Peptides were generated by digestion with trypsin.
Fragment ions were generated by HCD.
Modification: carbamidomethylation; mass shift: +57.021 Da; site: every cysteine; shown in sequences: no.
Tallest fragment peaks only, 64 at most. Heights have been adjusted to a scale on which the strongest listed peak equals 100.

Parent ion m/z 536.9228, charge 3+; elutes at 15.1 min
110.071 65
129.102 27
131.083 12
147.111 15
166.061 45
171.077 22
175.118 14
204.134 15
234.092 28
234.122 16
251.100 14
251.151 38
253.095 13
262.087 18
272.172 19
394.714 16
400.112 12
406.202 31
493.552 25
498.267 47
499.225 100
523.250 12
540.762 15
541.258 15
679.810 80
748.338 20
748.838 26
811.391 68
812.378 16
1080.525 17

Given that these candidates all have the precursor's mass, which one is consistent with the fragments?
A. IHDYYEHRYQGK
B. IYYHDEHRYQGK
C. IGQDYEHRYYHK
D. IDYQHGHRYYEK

A, i.e. IHDYYEHRYQGK.

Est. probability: 99%
Peaks accounted for:
- 110.07: H immonium
- 129.10: y1-H2O
- 147.11: y1
- 204.13: y2
- 251.15: b2
- 394.71: y6++
- 499.23: y11+++
- 540.76: y8++
- 679.81: y10++
- 748.34: y11++
- 748.84: y11++ M+1
- 1080.53: y8